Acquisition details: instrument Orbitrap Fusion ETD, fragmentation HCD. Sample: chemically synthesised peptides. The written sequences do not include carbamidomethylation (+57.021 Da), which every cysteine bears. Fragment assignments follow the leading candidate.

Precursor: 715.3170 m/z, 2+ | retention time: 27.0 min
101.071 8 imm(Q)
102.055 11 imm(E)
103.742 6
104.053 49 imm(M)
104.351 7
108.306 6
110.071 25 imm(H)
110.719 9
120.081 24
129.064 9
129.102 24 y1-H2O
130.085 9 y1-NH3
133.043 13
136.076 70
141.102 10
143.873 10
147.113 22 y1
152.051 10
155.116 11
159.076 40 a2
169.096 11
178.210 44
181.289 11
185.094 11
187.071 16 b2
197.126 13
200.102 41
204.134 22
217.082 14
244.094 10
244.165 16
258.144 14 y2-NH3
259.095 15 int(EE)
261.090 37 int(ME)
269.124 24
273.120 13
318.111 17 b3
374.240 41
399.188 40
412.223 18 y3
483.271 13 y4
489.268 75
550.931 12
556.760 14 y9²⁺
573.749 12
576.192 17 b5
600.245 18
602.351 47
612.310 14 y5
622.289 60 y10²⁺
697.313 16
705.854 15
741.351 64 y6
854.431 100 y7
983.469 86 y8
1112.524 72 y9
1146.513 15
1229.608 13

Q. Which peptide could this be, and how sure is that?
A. DAMEELEEAHQK [firm]

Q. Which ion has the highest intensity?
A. The peak at m/z 854.431 is the ion y7, which here means the last 7 residues (LEEAHQK), charge 1+.

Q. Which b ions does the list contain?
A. b2, b3 and b5.

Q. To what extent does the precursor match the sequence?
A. A theoretical m/z of 715.3168 puts the error at +0.2 ppm.

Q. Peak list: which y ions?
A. y1, y3, y4, y5, y6, y7, y8, y9 and y10.